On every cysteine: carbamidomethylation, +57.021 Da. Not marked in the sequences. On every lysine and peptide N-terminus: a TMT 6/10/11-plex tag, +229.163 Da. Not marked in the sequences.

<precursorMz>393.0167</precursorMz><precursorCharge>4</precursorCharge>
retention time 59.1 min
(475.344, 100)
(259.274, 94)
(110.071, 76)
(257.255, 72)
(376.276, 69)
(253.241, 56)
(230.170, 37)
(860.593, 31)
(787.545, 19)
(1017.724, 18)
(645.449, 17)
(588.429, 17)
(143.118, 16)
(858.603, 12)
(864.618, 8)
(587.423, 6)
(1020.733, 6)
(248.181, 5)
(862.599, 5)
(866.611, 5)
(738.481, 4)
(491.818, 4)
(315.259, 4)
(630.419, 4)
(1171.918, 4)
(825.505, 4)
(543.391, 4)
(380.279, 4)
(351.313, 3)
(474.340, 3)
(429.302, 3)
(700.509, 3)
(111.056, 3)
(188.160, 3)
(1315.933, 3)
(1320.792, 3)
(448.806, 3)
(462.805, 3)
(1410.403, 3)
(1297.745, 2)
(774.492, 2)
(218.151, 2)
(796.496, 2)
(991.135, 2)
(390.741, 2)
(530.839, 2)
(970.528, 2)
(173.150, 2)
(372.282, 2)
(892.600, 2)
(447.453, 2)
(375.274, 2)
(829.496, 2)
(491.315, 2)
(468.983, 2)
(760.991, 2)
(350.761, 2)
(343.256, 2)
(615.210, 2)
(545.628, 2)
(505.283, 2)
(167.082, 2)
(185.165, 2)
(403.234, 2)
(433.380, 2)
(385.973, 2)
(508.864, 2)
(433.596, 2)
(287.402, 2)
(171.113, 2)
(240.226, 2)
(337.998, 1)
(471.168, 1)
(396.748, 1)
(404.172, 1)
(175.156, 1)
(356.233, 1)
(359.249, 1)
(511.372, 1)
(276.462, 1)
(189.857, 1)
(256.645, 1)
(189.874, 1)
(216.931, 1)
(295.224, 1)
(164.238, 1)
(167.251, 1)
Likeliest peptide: KLSHGIVK
Confidence in the match: firm
Modified residues: only the fixed ones
Molecular formula: C64[13C]12H132N15[15N]3O16
Monoisotopic mass: 1568.0382 Da
Share of listed intensity explained: 44%
Cleavages seen: 7 of 7
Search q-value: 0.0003
Measured neutral mass: 1568.038 Da
Stretches of unproven order: none
Assigned peaks: 110.071 immonium H | 230.170 tag ion | 350.761 b2^2 | 359.249 y1-17 | 376.276 y1 | 462.805 b4^2 | 475.344 y2 | 491.315 b5^2 | 491.818 y7^2 | 587.423 b1 | 588.429 y3 | 645.449 y4 | 700.509 b2 | 787.545 b3

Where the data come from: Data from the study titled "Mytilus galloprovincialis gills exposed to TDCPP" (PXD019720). Taxonomy: Mytilus galloprovincialis. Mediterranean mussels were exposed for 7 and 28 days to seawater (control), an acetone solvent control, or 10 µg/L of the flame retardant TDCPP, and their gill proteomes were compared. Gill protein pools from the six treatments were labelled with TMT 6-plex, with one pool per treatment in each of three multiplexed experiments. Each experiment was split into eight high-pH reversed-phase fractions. Recorded for this sample: run type: fraction series; material: gills; mixed conditions: control, solvent control (acetone) and TDCPP 10 µg/L at 7 and 28 days; extract: high pH reversed-phase peptide fraction; fraction: fraction 8. Peptides were produced with trypsin as the protease. The instrument used was LTQ Orbitrap Elite.